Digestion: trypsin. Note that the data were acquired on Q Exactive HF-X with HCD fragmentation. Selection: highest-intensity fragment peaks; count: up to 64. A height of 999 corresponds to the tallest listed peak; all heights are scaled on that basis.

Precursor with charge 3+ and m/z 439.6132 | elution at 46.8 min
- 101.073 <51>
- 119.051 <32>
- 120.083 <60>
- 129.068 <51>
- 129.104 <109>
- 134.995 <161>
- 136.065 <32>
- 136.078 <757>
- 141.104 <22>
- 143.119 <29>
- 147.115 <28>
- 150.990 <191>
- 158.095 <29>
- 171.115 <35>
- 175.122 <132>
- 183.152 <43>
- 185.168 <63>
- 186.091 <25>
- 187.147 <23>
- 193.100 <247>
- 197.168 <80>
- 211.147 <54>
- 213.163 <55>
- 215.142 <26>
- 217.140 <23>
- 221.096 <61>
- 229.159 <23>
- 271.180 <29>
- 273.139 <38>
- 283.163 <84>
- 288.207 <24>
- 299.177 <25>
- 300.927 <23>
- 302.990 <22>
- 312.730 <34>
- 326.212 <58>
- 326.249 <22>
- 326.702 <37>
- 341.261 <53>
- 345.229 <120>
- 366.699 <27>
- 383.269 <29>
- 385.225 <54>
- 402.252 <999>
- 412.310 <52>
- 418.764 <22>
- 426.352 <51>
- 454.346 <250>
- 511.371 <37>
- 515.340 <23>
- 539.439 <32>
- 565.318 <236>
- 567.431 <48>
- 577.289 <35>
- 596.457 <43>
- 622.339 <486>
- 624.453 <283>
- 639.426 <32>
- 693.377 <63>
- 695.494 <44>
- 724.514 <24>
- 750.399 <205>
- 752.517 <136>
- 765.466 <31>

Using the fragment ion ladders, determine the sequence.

Precursor at m/z 439.6132 and 3+, hence neutral mass 1315.818 Da.

We read the y series from the C-terminus, starting from water plus a proton (19.018):
y1 175.122: +156.104 = R
y2 288.207: +113.085 = L/I
y3 345.229: +57.022 = G
y4 402.252: +57.023 = G
y5 565.318: +163.066 = Y
y6 622.339: +57.021 = G
y7 693.377: +71.038 = A
y8 750.399: +57.022 = G
End of the y ladder to MH+: 566.43 = a gap of unknown composition

b series, N-terminal residue first, counted from a proton (1.007):
b? 341.261: +340.254 = a gap of unknown composition
b? 454.346: +113.085 = L/I
b? 567.431: +113.085 = L/I
b? 624.453: +57.022 = G
b? 695.494: +71.041 = A
b? 752.517: +57.023 = G

The steps fix [340.254]LLGAGYGGLR, where a mass stands for residues that they leave open. Read L as L or I.

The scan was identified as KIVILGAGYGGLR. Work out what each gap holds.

KIV accounts for the 340.254 gap (calc. 340.247).
Whole peptide: calculated 1315.798 Da, measured 1315.818.

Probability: 0.99
Ion assignments: 402.252: y4; 136.078: imm(Y); 622.339: y6; 624.453: b6; 454.346: b4; 193.100: internal GY-CO; 565.318: y5; 750.399: y8; 752.517: b8; 175.122: y1; 345.229: y3; 283.163: y5(2+); 693.377: y7; 185.168: internal IV-CO; 221.096: internal GY; 213.163: internal IV; 385.225: y4-NH3; 341.261: b3; 426.352: a4; 129.068: internal GA; 101.073: internal GA-CO; 567.431: b5; 695.494: b7; 596.457: a6; 171.115: internal LG; 312.730: b6(2+); 539.439: a5; 383.269: internal VILG; 158.095: y1-NH3; 143.119: internal LG-CO; 271.180: y2-NH3; 299.177: internal LGAG; 186.091: internal GAG; 724.514: a8; 288.207: y2; 326.249: internal IVI